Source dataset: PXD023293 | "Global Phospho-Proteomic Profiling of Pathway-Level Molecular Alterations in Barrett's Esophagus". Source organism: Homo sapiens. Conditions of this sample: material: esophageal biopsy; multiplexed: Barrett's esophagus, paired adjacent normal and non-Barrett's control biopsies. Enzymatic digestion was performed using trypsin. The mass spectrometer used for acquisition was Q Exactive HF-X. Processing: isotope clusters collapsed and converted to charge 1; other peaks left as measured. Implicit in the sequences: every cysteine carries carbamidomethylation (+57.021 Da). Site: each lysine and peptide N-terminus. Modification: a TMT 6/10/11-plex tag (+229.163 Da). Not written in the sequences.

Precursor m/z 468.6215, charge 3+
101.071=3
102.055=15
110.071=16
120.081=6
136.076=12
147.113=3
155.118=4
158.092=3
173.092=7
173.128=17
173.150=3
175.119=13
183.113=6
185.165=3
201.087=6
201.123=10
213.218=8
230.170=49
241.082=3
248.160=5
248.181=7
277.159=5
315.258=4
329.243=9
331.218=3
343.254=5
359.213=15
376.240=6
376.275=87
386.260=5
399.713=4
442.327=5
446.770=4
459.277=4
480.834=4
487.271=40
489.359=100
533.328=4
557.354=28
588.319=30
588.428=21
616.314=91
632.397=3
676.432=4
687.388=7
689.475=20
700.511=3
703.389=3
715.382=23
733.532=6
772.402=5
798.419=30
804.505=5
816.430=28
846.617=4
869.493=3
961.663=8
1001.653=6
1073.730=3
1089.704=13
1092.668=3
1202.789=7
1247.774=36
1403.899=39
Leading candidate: EQEVTVLK
Reliability: 0.99
Chemical formula: C57[13C]8H112N12[15N]2O19
Matched intensity: 65%
Bond coverage: 7 of 7
From protein: Myosin-11 (MYH11, P35749)
Location: 1173-1180
Protein's organism: Homo sapiens
Neutral mass: 1402.843 Da
Stretches of unproven order: none
Fragment assignments:
101.071=3 [imm. Q]
102.055=15 [imm. E]
110.071=16 [n/a]
120.081=6 [n/a]
136.076=12 [n/a]
147.113=3 [n/a]
155.118=4 [n/a]
158.092=3 [n/a]
173.092=7 [n/a]
173.128=17 [internal VT-CO]
173.150=3 [n/a]
175.119=13 [n/a]
183.113=6 [internal VT-H2O]
185.165=3 [n/a]
201.087=6 [n/a]
201.123=10 [internal VT]
213.218=8 [n/a]
230.170=49 [whole tag]
241.082=3 [n/a]
248.160=5 [n/a]
248.181=7 [n/a]
277.159=5 [n/a]
315.258=4 [n/a]
329.243=9 [n/a]
331.218=3 [a1]
343.254=5 [n/a]
359.213=15 [b1]
376.240=6 [n/a]
376.275=87 [y1]
386.260=5 [y5-NH3²⁺]
399.713=4 [n/a]
442.327=5 [n/a]
446.770=4 [n/a]
459.277=4 [a2]
480.834=4 [n/a]
487.271=40 [b2]
489.359=100 [y2]
533.328=4 [n/a]
557.354=28 [n/a]
588.319=30 [a3]
588.428=21 [y3]
616.314=91 [b3]
632.397=3 [n/a]
676.432=4 [n/a]
687.388=7 [a4]
689.475=20 [y4]
700.511=3 [n/a]
703.389=3 [n/a]
715.382=23 [b4]
733.532=6 [n/a]
772.402=5 [n/a]
798.419=30 [b5-H2O]
804.505=5 [n/a]
816.430=28 [b5]
846.617=4 [n/a]
869.493=3 [n/a]
961.663=8 [n/a]
1001.653=6 [n/a]
1073.730=3 [n/a]
1089.704=13 [n/a]
1092.668=3 [n/a]
1202.789=7 [n/a]
1247.774=36 [n/a]
1403.899=39 [n/a]